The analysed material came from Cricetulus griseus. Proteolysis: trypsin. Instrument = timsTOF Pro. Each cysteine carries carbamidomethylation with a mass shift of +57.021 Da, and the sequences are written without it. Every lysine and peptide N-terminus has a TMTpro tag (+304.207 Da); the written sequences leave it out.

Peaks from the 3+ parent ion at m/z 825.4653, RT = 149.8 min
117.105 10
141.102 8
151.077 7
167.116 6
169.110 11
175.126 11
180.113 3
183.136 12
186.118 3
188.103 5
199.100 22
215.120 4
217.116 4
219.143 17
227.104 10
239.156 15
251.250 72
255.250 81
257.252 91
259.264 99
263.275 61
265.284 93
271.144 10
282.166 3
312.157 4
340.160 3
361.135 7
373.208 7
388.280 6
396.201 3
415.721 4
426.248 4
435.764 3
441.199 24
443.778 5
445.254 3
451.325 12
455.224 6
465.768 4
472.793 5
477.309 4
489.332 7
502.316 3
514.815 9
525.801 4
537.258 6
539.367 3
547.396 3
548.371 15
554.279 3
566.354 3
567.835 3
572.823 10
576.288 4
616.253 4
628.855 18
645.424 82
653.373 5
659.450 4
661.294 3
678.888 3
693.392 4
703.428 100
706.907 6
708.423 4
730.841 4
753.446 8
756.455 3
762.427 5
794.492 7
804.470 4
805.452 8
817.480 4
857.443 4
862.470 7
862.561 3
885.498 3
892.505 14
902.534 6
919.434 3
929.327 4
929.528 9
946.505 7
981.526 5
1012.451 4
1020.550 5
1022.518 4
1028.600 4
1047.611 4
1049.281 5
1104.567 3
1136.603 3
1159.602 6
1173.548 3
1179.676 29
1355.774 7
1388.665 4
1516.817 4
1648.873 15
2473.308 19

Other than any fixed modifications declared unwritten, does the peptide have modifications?
No reportable modification.

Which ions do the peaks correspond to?
y1 +K 451.325; y2 +P 548.371; y3 +P 645.424; y4 +C 805.452; y5 +S 892.505; y6 +Q 1020.550; b4 703.428; b6 +PE 929.528; b7 +V 1028.600; b10 +DLV 1355.774

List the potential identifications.
1) GLDIPEVDLVVQSCPPK (prob. 0.99)

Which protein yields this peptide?
Nucleolar RNA helicase 2 (LOC100774208, A0A8C2MB35), residues 495 to 511 (other genes whose proteins hold it: 4).

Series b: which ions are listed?
b4, b6, b7 and b10.

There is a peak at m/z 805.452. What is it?
Ion: y4. m/z: 805.452. Corresponds to the last 4 residues (CPPK), charge 1+.

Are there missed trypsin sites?
No.